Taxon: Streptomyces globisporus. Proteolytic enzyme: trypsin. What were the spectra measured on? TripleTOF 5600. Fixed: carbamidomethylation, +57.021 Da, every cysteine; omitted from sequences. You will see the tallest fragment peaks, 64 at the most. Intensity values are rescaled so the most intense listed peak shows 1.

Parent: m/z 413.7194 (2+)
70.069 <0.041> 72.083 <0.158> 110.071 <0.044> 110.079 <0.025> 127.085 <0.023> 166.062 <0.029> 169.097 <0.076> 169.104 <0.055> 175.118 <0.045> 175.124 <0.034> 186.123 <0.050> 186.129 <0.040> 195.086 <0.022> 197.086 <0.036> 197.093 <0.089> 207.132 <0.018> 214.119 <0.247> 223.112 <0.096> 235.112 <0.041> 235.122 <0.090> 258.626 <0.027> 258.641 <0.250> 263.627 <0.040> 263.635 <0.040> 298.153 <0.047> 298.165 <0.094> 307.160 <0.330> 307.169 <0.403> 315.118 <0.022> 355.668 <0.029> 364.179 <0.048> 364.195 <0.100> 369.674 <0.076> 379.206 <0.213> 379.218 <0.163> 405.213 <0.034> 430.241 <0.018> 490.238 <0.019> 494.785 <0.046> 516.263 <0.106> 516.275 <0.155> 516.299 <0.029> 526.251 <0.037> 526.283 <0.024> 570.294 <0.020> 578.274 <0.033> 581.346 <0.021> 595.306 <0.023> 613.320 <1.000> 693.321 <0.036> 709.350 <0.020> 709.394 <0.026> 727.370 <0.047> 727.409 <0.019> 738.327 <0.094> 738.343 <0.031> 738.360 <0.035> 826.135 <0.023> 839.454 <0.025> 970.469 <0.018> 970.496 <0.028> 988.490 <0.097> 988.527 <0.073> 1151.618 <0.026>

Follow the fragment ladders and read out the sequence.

Precursor (2+) at m/z 413.7194: neutral mass 825.424 Da.

y ladder (C-terminus first), start = water + proton (19.018):
y1 175.118: +156.100 = R
y3 379.206: +204.088 = a gap (could be F + G, in either order)
y4 516.263: +137.057 = H
y5 613.320: +97.057 = P
y6 727.370: +114.050 = N
Taking the last y ion from MH+ leaves 99.06 = V

Reading, N- to C-terminus: VNPH[204.088]R (unresolved stretches are given as masses).

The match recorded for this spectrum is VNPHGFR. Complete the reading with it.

GF weighs 204.090, for the gap of 204.088.
Total: 825.425 Da calculated, 825.424 Da from the precursor.

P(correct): 99%
Assigned peaks: 72.083 [Imm-V], 110.071 [Imm-H], 175.118 [y(1)], 186.123 [a(2)], 195.086 [internal-HG], 197.093 [b(2)-NH3], 214.119 [b(2)], 258.641 [y(4)^2], 307.160 [y(5)^2], 355.668 [y(6)-NH3^2], 364.179 [y(6)^2], 379.206 [y(3)], 405.213 [parent-NH3^2], 516.263 [y(4)], 613.320 [y(5)], 727.370 [y(6)]